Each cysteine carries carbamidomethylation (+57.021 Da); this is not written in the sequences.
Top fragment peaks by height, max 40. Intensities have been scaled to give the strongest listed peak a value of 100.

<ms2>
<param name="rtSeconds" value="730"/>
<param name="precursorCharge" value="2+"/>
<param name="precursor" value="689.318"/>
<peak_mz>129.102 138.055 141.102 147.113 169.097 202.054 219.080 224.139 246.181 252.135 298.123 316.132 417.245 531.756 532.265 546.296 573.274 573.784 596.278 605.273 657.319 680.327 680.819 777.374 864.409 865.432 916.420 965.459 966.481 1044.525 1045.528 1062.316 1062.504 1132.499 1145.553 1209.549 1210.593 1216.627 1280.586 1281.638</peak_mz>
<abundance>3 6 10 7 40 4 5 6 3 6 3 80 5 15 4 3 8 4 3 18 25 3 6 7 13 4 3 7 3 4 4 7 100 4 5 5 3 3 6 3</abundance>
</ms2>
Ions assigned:
147.113,y1
246.181,y2
417.245,y4
546.296,y5
777.374,y8
864.409,y9
965.459,y10
1062.504,y11
531.756,y11++
1209.549,y12
605.273,y12++
1280.586,y13
169.097,b2
316.132,b3
129.102,y1-H2O
573.274,y12-CH4SO++
596.278,y12-H2O++
252.135,b3-CH4SO
298.123,b3-H2O
141.102,a2
657.319,precursor-CH4SO++
219.080,int(AM(ox))
Interpretation: PAM(ox)PTSSGSEGNVK
ID confidence: 99%
Lower-ranked matches: none in contention
Intensity explained: 83%
From protein: Caspase-1 (CASP1, P29466)
Location: 121-134
Observed mass: 1376.621 Da
Residues whose order the peaks leave open: S7-S9, G11-N12

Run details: The sample was prepared from Homo sapiens. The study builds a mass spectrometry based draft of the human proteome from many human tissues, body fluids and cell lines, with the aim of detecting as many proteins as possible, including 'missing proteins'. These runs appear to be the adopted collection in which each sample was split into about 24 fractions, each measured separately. Ions fragmented via HCD.